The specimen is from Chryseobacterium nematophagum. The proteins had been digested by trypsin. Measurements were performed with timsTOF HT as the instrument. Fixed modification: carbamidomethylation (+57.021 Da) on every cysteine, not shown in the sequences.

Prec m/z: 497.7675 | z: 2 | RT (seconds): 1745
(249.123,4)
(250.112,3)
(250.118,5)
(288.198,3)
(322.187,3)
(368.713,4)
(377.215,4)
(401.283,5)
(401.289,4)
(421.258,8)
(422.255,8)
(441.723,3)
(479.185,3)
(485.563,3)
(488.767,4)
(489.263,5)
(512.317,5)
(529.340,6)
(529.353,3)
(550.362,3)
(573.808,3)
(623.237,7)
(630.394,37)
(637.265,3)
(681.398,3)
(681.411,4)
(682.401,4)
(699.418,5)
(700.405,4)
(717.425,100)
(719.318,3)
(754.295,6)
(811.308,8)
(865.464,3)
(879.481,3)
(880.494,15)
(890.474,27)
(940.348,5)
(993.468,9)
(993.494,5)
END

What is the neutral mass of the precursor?
993.520 Da. Working: subtract the proton mass 1.00728 from the m/z, then multiply by 2.

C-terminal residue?
R (arginine).

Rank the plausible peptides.
NYSTQLLR (confidence 0.99)

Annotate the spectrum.
717.425 = y6; 630.394 = y5; 880.494 = y7; 529.340 = y4; 250.118 = a2; 699.418 = y6-H2O; 512.317 = y4-NH3; 489.263 = p-NH3²⁺; 401.289 = y3; 488.767 = p-H2O²⁺; 700.405 = y6-NH3; 288.198 = y2

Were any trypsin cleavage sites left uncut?
Missed cleavages: none.

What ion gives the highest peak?
mz=717.425; ion=y6; description=the last 6 residues (STQLLR), charge 1+

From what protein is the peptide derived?
Dipeptidyl-peptidase (D1631_02790, A0A3M7TD27), residues 386 to 393 (other genes whose proteins hold it: 1).

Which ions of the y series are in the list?
y2, y3, y4, y5, y6 and y7.